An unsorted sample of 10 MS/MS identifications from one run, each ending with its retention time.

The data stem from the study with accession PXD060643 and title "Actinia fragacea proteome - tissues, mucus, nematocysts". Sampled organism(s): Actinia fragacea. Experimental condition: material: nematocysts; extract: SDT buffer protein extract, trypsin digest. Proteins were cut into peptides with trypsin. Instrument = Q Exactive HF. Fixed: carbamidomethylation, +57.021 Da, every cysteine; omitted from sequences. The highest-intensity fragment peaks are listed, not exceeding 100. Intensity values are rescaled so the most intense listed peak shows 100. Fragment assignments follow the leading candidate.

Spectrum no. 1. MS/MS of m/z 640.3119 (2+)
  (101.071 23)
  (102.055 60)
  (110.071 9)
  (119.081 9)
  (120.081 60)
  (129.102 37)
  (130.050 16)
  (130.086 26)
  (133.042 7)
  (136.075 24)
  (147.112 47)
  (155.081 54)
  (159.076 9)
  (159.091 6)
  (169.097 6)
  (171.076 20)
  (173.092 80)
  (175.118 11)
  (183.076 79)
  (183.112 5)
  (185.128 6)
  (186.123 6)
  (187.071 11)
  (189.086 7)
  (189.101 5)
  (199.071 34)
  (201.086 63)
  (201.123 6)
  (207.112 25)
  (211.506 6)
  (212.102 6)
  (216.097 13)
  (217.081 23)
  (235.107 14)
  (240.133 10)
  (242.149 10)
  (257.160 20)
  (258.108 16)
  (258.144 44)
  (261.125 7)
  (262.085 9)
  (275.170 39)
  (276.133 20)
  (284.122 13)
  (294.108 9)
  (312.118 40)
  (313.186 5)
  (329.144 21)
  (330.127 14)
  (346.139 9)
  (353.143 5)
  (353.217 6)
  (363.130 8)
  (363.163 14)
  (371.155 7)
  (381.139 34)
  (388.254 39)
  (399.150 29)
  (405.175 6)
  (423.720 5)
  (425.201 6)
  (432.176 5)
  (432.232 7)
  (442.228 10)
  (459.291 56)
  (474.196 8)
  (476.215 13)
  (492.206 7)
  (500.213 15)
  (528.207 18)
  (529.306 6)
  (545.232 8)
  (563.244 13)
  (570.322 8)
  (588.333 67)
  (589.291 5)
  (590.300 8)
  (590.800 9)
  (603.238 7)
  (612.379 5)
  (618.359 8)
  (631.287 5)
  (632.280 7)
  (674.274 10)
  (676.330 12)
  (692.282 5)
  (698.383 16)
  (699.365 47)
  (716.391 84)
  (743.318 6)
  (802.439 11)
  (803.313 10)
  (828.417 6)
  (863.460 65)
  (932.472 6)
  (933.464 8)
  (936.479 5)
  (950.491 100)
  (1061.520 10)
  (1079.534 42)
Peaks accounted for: imm(Q) 101.071, a(1) 102.055, imm(F) 120.081, y(1)-H2O 129.102, y(1)-NH3 130.086, y(1) 147.112, a(2) 173.092, b(2)-H2O 183.076, AL internal 185.128, ES-CO internal 189.086, ES-H2O internal 199.071, b(2) 201.086, SF-CO internal 207.112, ES internal 217.081, SF internal 235.107, LQ internal 242.149, y(2)-H2O 257.160, QE internal 258.108, y(2)-NH3 258.144, y(2) 275.170, FQ internal 276.133, b(3)-H2O 312.118, ALQ internal 313.186, QEA internal 329.144, b(3) 330.127, SFQ internal 363.163, y(3) 388.254, b(4)-H2O 399.150, FQE internal 405.175, y(7)-NH3(2+) 423.720, y(7)(2+) 432.232, QEAL internal 442.228, y(4) 459.291, FQEA internal 476.215, ESFQ internal 492.206, y(5)-H2O 570.322, y(5) 588.333, b(6)-H2O 674.274, b(6) 692.282, y(6)-H2O 698.383, y(6)-NH3 699.365, y(6) 716.391, b(7)-H2O 803.313, y(7) 863.460, y(8)-H2O 932.472, y(8)-NH3 933.464, y(8) 950.491, y(9)-H2O 1061.520, y(9) 1079.534
Best match: EAESFQEALQK, probability 0.99
RT: 34.8 min

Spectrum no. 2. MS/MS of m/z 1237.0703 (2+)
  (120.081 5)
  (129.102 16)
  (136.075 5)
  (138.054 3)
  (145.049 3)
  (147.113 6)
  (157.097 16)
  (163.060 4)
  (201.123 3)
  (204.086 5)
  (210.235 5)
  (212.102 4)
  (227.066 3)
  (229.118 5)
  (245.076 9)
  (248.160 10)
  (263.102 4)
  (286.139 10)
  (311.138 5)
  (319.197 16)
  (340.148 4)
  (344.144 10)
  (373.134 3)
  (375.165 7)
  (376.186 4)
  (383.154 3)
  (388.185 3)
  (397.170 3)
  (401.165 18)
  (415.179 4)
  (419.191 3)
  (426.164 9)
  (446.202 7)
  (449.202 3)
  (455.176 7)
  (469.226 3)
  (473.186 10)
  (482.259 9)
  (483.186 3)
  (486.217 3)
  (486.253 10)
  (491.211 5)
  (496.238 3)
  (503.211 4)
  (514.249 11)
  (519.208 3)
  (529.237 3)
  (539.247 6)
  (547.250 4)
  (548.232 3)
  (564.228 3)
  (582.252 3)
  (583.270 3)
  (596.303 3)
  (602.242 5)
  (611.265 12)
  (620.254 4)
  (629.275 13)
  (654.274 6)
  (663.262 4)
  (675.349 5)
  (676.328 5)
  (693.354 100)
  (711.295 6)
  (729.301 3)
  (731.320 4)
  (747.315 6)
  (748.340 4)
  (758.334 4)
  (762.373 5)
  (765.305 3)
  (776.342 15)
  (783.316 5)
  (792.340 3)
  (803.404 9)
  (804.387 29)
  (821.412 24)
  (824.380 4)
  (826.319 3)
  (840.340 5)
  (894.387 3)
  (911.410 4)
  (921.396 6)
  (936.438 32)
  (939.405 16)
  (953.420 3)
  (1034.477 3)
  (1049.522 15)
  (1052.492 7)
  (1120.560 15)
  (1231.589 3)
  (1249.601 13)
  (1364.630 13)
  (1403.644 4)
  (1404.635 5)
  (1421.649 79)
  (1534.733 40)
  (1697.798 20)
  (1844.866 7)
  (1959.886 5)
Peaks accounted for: imm(F) 120.081, a(2) 129.102, imm(Y) 136.075, y(1) 147.113, b(2) 157.097, VE-CO internal 201.123, PN internal 212.102, ED-H2O internal 227.066, VE internal 229.118, ED internal 245.076, y(2) 248.160, DF internal 263.102, b(3) 286.139, FY internal 311.138, y(3) 319.197, VED internal 344.144, GDEA internal 373.134, PNY internal 375.165, LDF internal 376.186, b(4)-H2O 383.154, b(4) 401.165, IGDE internal 415.179, DFY internal 426.164, PNYA internal 446.202, YIGD internal 449.202, EDLD internal 473.186, y(4) 482.259, a(5) 486.253, DLDF internal 491.211, b(5)-H2O 496.238, b(5) 514.249, LDFY internal 539.247, PNYAT internal 547.250, y(5) 596.303, b(6)-H2O 611.265, b(6) 629.275, y(6)-H2O 675.349, y(6)-NH3 676.328, y(6) 693.354, b(7)-H2O 758.334, b(7) 776.342, y(7)-H2O 803.404, y(7)-NH3 804.387, y(7) 821.412, a(8) 911.410, b(8)-H2O 921.396, y(8) 936.438, b(8) 939.405, b(9)-H2O 1034.477, y(9) 1049.522, b(9) 1052.492, y(10) 1120.560, y(11)-H2O 1231.589, y(11) 1249.601, y(12) 1364.630, y(13)-H2O 1403.644, y(13)-NH3 1404.635, y(13) 1421.649, y(14) 1534.733, y(15) 1697.798, y(16) 1844.866, y(17) 1959.886
Best match: GVEDLDFYIGDEAIDQPNYATK, probability 0.99
RT: 73.9 min

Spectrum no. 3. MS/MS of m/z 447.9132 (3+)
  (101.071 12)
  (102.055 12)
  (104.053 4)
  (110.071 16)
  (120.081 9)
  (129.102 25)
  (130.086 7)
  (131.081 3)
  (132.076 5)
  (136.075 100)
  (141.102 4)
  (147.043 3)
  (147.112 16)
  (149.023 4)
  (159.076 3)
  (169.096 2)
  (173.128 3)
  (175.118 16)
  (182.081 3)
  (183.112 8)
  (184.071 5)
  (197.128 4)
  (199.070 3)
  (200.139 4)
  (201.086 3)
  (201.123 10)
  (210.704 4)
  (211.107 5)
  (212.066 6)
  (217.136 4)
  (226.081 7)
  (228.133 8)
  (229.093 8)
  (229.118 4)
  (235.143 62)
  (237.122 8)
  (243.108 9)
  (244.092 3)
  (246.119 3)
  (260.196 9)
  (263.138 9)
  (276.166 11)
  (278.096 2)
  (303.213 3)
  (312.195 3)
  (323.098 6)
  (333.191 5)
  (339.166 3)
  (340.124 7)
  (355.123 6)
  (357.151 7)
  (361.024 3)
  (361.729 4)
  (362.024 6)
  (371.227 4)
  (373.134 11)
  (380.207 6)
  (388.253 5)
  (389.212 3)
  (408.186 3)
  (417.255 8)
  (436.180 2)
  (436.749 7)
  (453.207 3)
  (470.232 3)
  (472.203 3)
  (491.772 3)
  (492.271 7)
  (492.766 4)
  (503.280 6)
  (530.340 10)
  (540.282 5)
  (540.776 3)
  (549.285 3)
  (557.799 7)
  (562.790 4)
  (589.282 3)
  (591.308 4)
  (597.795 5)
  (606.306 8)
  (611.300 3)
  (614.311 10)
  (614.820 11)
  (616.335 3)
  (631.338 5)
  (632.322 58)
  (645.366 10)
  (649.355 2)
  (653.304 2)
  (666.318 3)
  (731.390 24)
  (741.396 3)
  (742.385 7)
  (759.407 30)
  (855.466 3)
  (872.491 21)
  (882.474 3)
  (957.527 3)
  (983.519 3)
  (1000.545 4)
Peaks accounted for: a(1) 101.071, imm(H) 110.071, imm(Y) 136.075, y(1) 175.118, a(2) 200.139, b(2)-NH3 211.107, b(2) 228.133, y(5)(2+) 380.207, y(6)(2+) 436.749, b(4)-NH3 453.207, b(4) 470.232, y(7)-NH3(2+) 492.271, y(8)-NH3(2+) 549.285, y(8)(2+) 557.799, y(5)-NH3 742.385, y(5) 759.407, y(6)-NH3 855.466, y(6) 872.491, y(7)-NH3 983.519, y(7) 1000.545
Best match: QVNQIRQYHR, probability 0.90
RT: 19.5 min

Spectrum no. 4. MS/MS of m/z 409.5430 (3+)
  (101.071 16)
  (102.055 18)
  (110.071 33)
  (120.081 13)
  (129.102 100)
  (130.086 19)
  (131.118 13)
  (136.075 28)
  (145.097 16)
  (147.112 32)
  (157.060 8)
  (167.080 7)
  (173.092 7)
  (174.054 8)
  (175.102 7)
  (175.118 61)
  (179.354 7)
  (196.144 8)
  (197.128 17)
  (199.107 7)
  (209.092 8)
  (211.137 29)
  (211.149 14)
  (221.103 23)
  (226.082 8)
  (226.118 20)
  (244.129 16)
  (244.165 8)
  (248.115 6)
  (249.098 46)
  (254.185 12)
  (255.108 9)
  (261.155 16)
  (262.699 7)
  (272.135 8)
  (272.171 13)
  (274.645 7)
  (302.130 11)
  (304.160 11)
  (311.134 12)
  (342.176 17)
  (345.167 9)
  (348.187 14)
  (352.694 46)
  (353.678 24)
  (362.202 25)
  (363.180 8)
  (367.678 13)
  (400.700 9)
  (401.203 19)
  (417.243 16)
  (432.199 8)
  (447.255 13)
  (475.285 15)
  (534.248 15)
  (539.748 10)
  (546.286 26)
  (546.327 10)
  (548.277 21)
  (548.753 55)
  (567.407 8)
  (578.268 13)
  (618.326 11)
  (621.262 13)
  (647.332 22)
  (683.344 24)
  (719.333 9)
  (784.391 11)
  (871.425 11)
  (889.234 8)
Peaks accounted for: imm(Q) 101.071, imm(E) 102.055, imm(H) 110.071, y(1) 175.118, y(2) 304.160, y(5)(2+) 342.176, y(3) 417.243, y(4) 546.286, y(9)-NH3(2+) 548.753, y(5) 683.344, y(6) 784.391, y(7) 871.425
Best match: IQNSTHELER, probability 0.99
RT: 10.9 min

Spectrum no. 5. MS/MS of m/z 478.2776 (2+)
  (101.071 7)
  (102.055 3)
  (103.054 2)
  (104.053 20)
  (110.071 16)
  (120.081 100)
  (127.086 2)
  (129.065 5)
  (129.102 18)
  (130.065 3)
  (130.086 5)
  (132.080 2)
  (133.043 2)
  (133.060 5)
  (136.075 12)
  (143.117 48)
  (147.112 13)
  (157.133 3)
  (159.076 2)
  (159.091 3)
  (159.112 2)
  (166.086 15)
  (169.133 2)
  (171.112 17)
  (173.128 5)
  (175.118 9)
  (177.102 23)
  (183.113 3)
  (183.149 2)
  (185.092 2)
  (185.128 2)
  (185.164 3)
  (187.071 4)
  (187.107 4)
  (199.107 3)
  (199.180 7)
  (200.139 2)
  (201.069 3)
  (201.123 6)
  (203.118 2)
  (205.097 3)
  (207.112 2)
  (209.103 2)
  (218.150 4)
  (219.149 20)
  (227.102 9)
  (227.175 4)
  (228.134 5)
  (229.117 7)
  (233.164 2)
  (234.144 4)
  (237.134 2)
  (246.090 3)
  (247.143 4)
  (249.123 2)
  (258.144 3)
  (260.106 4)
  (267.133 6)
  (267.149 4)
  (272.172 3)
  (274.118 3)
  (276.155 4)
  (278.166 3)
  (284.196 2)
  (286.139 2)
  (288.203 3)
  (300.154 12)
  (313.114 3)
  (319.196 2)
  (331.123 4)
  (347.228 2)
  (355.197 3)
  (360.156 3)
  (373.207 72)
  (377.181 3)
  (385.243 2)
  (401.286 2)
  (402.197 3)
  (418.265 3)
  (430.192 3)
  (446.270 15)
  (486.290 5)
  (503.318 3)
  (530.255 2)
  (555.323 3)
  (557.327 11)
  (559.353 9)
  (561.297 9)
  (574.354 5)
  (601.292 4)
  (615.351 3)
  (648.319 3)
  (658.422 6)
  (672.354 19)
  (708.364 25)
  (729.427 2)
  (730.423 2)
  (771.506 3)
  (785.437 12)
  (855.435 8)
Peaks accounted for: imm(E) 102.055, y(1)-H2O 129.102, y(1)-NH3 130.086, a(2) 143.117, y(1) 147.112, b(2) 171.112, y(2)-H2O 258.144, y(2) 276.155, b(3) 284.196, LDA internal 300.154, y(3)-H2O 355.197, y(3) 373.207, y(4) 486.290, y(5) 557.327, y(6) 672.354, y(7) 785.437
Best match: GLLDAIPEK, probability 0.99
RT: 49.5 min

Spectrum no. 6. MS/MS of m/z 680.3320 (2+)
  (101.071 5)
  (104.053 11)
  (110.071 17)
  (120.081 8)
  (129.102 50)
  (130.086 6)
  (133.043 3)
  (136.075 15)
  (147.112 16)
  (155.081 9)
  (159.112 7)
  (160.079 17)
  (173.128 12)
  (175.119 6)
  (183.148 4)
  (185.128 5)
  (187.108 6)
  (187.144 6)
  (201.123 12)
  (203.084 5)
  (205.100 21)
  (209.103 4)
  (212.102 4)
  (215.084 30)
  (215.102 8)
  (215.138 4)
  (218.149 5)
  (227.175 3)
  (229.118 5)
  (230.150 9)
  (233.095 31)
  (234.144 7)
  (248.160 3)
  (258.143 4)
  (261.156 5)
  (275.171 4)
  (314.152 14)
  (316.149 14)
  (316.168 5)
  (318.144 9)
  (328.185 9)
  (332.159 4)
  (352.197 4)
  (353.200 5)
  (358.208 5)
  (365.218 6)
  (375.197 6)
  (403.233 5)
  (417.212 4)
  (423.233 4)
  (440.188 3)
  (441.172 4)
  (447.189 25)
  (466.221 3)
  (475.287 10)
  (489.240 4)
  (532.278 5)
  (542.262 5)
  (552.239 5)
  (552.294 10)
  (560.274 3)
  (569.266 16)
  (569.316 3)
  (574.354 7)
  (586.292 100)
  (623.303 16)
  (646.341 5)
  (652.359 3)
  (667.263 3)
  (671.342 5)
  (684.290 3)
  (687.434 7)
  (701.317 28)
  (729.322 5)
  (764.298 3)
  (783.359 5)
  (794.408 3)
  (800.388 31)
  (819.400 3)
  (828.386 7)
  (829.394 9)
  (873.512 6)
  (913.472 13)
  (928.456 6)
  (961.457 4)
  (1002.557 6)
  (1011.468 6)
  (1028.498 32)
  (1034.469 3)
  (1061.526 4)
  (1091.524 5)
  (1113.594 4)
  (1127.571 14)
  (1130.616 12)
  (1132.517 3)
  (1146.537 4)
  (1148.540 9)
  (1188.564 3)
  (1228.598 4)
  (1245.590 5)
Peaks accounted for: imm(M) 104.053, y(1)-H2O 129.102, y(1)-NH3 130.086, y(1) 147.112, TV-CO internal 173.128, VD-CO internal 187.108, TV internal 201.123, a(2) 205.100, PN internal 212.102, b(2)-H2O 215.084, VD internal 215.102, DI internal 229.118, b(2) 233.095, y(2) 261.156, b(3)-H2O 314.152, TVD internal 316.149, VDI internal 328.185, b(3) 332.159, y(3) 375.197, PNNN internal 440.188, DPNN internal 441.172, b(4) 447.189, y(4) 489.240, a(5) 532.278, b(5)-H2O 542.262, b(5) 560.274, y(5)-NH3 569.266, y(5) 586.292, y(6)-NH3 684.290, y(6) 701.317, y(7)-NH3 783.359, y(7) 800.388, y(8) 913.472, y(9)-NH3 1011.468, y(9) 1028.498, y(10) 1127.571
Best match: MTVDIVDPNNNK, probability 0.99
RT: 39.7 min

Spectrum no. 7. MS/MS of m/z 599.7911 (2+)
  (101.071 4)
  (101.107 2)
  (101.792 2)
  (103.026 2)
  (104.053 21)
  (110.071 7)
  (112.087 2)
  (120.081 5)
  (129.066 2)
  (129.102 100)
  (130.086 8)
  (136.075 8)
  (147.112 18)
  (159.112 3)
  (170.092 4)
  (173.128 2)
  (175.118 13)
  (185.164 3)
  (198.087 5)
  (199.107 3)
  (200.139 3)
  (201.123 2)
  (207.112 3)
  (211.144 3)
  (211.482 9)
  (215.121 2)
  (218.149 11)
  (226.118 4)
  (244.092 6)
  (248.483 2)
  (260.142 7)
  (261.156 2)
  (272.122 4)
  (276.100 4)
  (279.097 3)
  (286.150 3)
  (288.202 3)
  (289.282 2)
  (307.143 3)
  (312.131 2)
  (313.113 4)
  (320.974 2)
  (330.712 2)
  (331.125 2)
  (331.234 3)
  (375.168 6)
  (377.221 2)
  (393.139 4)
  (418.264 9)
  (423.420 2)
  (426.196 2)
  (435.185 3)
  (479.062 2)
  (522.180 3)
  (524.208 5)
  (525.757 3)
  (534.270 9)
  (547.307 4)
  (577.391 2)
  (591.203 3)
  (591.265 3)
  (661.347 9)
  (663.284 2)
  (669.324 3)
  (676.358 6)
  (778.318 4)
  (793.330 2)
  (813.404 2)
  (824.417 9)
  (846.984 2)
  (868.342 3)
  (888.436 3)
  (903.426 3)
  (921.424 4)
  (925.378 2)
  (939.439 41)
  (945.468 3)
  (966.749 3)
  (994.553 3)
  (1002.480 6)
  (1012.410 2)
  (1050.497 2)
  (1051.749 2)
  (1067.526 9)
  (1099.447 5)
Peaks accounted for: imm(K) 101.107, imm(M) 104.053, y(1)-H2O 129.102, y(1)-NH3 130.086, imm(Y) 136.075, y(1) 147.112, y(2)-H2O 200.139, y(2)-NH3 201.123, y(2) 218.149, b(2) 260.142, NES-H2O internal 313.113, NES internal 331.125, y(3) 331.234, b(3) 375.168, DYN internal 393.139, y(4) 418.264, DYNE internal 522.180, y(9)-NH3(2+) 525.757, y(9)(2+) 534.270, y(5) 547.307, y(6) 661.347, y(7) 824.417, b(7) 868.342, y(8)-H2O 921.424, y(8) 939.439, y(9)-NH3 1050.497, y(9) 1067.526
Best match: MKDYNESLAK, probability 0.99
RT: 15.4 min

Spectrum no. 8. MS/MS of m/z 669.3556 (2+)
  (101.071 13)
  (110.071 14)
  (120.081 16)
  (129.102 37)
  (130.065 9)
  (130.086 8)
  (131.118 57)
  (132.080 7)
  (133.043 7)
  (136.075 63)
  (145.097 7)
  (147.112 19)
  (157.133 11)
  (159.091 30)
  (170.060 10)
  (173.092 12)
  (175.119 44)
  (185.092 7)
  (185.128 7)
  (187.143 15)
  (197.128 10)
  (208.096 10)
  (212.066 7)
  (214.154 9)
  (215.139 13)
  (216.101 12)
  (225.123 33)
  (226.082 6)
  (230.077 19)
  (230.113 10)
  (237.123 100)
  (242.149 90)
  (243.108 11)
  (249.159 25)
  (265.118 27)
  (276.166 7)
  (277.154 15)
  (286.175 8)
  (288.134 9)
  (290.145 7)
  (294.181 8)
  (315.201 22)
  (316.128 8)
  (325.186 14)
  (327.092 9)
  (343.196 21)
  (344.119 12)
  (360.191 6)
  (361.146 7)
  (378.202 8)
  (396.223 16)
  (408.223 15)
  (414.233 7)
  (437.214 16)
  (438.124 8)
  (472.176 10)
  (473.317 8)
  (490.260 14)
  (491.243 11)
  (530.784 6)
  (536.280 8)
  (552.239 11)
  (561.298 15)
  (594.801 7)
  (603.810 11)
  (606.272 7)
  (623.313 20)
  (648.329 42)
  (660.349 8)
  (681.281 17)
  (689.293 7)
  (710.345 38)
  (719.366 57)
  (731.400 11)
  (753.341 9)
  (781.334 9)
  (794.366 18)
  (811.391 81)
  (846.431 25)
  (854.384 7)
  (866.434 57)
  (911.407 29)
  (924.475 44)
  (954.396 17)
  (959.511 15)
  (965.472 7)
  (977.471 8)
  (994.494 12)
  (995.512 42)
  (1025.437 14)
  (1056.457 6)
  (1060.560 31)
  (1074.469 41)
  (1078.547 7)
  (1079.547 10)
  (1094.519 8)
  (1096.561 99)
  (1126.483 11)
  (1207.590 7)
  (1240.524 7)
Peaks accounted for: imm(Q) 101.071, imm(F) 120.081, y(1)-H2O 129.102, y(1)-NH3 130.086, y(1) 147.112, a(2) 214.154, b(2)-NH3 225.123, b(2) 242.149, y(2)-NH3 277.154, TAL internal 286.175, y(2) 294.181, a(3) 315.201, b(3)-H2O 325.186, b(3) 343.196, b(4)-H2O 396.223, y(3) 408.223, b(4) 414.233, y(4) 536.280, y(11)-H2O(2+) 603.810, y(5) 623.313, prec-H2O(2+) 660.349, y(6) 710.345, y(7)-NH3 794.366, y(7) 811.391, y(8) 924.475, y(9) 995.512, y(10)-H2O 1078.547, y(10) 1096.561, y(11)-NH3 1207.590
Best match: LQTALTSSQNFK, probability 0.99
Probably mixed in: DNNQFASASLDR/2 at m/z 669.31, with y(1) 175.119, b(2) 230.077, y(2) 290.145, b(3) 344.119, b(4) 472.176, y(4) 490.260, y(5) 561.298, y(6) 648.329, y(7) 719.366, y(8) 866.434, y(9) 994.494
RT: 33.6 min

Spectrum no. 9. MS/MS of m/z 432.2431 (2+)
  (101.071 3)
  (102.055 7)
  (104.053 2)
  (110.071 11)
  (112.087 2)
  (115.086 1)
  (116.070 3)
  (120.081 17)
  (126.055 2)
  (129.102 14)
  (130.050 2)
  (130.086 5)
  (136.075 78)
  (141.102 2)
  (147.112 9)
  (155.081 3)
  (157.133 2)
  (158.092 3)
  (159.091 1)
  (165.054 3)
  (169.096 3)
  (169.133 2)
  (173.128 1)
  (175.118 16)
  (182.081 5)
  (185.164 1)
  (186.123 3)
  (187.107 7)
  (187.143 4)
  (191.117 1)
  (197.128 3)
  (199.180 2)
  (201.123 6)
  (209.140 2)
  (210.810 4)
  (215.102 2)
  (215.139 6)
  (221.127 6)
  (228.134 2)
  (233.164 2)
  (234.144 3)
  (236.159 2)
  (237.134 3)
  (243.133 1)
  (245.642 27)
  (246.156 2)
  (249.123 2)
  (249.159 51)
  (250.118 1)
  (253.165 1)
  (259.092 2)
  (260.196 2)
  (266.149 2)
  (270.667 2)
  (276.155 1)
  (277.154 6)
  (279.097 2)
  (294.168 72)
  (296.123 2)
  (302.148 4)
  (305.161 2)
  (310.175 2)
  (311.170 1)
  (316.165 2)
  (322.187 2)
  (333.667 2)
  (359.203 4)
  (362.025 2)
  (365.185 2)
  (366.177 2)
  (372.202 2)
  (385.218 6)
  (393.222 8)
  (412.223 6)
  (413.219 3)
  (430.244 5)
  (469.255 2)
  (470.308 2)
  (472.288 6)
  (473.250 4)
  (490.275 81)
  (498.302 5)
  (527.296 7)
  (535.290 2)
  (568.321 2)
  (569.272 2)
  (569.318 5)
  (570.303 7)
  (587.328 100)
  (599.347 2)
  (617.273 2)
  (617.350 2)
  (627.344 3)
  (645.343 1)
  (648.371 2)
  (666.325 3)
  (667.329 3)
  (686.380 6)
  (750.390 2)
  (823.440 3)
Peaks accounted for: imm(R-NH3) 112.087, imm(F) 120.081, imm(Y) 136.075, PA-CO internal 141.102, y(1)-NH3 158.092, PA internal 169.096, y(1) 175.118, y(4)(2+) 245.642, a(2) 249.159, PPA internal 266.149, b(2) 277.154, y(5)(2+) 294.168, y(2)-NH3 305.161, PAF internal 316.165, y(2) 322.187, y(3) 393.222, PPAF internal 413.219, y(4)-NH3 473.250, y(4) 490.275, y(5)-NH3 570.303, y(5) 587.328, y(6) 750.390
Best match: LYPPAFR, probability 0.99
Probably mixed in: LEEVHVDIPSR/3 at m/z 431.90, with b(2) 243.133, y(3) 359.203, y(4) 472.288, y(6) 686.380, y(7) 823.440
RT: 37.5 min

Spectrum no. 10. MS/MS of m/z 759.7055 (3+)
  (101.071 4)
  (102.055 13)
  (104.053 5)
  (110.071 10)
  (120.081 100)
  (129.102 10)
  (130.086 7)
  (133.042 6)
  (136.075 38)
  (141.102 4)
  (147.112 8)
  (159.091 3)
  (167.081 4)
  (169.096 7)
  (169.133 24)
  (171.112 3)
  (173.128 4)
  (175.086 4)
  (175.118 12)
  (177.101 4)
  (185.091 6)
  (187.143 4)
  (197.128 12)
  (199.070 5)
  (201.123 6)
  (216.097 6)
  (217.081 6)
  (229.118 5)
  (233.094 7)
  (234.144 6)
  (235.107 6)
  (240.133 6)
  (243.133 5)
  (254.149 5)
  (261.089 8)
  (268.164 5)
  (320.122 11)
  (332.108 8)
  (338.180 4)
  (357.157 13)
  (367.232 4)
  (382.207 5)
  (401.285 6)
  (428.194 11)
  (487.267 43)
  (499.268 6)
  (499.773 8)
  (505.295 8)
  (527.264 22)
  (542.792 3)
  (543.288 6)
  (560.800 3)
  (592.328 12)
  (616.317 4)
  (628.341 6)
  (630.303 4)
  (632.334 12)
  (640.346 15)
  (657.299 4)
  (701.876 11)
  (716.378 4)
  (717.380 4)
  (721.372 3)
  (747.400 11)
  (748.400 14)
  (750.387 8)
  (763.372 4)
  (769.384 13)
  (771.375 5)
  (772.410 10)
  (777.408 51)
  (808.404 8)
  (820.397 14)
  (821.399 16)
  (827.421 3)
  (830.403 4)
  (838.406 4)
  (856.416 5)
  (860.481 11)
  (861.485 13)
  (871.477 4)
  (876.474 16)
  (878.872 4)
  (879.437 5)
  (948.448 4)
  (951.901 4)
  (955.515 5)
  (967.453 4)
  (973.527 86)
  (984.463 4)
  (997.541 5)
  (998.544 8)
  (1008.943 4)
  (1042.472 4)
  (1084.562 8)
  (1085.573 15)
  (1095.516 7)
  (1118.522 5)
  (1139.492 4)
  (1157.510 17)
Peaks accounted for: imm(Q) 101.071, imm(E) 102.055, imm(F) 120.081, y(1)-H2O 129.102, y(1)-NH3 130.086, a(1) 133.042, y(1) 147.112, PV-CO internal 169.133, VA internal 171.112, LS-CO internal 173.128, PV internal 197.128, ES-H2O internal 199.070, LS internal 201.123, QS internal 216.097, ES internal 217.081, y(2) 234.144, LE internal 243.133, PVG internal 254.149, PVA internal 268.164, DGF internal 320.122, SED internal 332.108, b(3) 357.157, PVAV internal 367.232, PVGQ internal 382.207, b(4) 428.194, y(10)(2+) 487.267, a(5) 499.268, y(5) 505.295, b(5) 527.264, y(11)(2+) 560.800, y(6) 592.328, b(6) 640.346, b(7) 769.384, y(8) 777.408, b(8)-H2O 838.406, b(8) 856.416, y(9) 876.474, y(10)-H2O 955.515, b(9)-H2O 967.453, y(10) 973.527, b(11)-H2O 1139.492, b(11) 1157.510
Best match: CPVAVLESEDGFPVGQSGTLSK, probability 0.99
RT: 61.9 min